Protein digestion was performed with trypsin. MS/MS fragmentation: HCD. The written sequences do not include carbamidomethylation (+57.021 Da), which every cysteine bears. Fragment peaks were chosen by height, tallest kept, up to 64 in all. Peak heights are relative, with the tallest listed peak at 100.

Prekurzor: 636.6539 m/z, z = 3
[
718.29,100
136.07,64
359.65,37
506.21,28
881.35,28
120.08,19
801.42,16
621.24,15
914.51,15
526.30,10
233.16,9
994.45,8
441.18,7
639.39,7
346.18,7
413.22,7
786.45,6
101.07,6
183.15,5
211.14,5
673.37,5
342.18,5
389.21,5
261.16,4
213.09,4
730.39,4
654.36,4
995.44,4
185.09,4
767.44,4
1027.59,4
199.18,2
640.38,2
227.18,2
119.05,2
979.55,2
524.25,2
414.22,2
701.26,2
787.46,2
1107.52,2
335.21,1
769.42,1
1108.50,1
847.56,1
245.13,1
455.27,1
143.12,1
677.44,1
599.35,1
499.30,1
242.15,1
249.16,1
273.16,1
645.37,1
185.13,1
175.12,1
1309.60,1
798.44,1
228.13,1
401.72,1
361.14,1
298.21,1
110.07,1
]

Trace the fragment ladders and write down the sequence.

Precursor m/z 636.6539, charge 3+, neutral mass 1906.940 Da.

We read the y series from the C-terminus, starting from water plus a proton (19.018):
y1 175.12: +156.10 = R
y 346.18: +171.06 = a gap that could be G + N
y 506.21: +160.03 = C(+57.02)
y 621.24: +115.03 = D
y 718.29: +97.05 = P
y 881.35: +163.06 = Y
y 1107.52: +226.17 = a mass that would fit L/I + L/I
y 1309.60: +202.08 = a gap that could be A + M, or T + T
Step from the last y ion to MH+: 598.35 = a stretch of undetermined residues

b ladder, starting at 1.007 for a proton, read from the N-terminus:
b2 261.16: +260.15 = a gap that could be F + L/I
b3 389.21: +128.05 = Q
b5 599.35: +210.14 = a gap that could be L/I + P
b6 730.39: +131.04 = M
b7 801.42: +71.03 = A
b8 914.51: +113.09 = L/I
b9 1027.59: +113.08 = L/I

Together the steps give <gap 260.15>Q<gap 210.14>MALLYPDC<gap 171.06>R, with each open stretch written as its mass. L is written for L/I.

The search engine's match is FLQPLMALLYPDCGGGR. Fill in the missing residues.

FL weighs 260.152, for the gap of 260.15.
PL weighs 210.137, for the gap of 210.14.
GGG weighs 171.064, for the gap of 171.06.
Whole peptide: calculated 1906.943 Da, measured 1906.940.

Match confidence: secure
Interpreted peaks: immonium Q = 101.07; immonium F = 120.08; immonium Y = 136.07; y1 = 175.12; int. PL-28 = 183.15; int. PD-28 = 185.09; int. AL = 185.13; int. LL-28 = 199.18; int. PL = 211.14; int. PD = 213.09; int. LL = 227.18; a2 = 233.16; int. LQ = 242.15; int. LM = 245.13; b2 = 261.16; int. ALL = 298.21; int. PLM = 342.18; y4 = 346.18; y7^2 = 359.65; b3 = 389.21; int. PLMA = 413.22; y8^2 = 441.18; y5 = 506.21; int. PLMAL = 526.30; b5 = 599.35; y6 = 621.24; int. PLMALL = 639.39; y7-17 = 701.26; y7 = 718.29; b6 = 730.39; b7 = 801.42; y8 = 881.35; b8 = 914.51; b9 = 1027.59; y10 = 1107.52; y12 = 1309.60